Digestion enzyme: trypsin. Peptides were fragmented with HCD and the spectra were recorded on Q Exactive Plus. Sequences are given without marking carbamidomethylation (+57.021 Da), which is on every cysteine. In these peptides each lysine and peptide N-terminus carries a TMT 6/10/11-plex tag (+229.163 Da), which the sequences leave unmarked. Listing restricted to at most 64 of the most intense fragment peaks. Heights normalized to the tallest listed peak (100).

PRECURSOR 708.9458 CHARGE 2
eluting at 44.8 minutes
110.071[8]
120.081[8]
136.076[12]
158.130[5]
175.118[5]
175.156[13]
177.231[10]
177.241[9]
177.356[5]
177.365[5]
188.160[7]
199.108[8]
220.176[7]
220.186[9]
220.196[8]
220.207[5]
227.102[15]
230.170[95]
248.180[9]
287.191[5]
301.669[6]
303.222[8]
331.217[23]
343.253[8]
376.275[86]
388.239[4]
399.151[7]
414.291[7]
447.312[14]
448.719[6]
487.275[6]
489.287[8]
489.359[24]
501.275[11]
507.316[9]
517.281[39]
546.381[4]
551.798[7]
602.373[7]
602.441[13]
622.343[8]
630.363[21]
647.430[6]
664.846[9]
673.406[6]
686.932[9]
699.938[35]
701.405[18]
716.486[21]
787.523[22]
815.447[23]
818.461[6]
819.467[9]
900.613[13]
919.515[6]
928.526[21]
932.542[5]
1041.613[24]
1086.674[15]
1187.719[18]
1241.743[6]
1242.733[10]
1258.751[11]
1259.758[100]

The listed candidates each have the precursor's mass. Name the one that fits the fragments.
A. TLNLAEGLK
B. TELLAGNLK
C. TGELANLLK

Option: C; peptide: TGELANLLK. Counting the matched b and y ions gives 7 for A, 6 for B and 15 for C.

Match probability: 99%
Peak assignments:
230.170,intact tag
303.222,a1
331.217,b1
376.275,y1
388.239,b2
489.287,a3
489.359,y2
517.281,b3
602.373,a4
602.441,y3
630.363,b4
673.406,a5
699.938,parent-H2O^2
701.405,b5
716.486,y4
787.523,y5
815.447,b6
900.613,y6
928.526,b7
1041.613,b8
1086.674,y8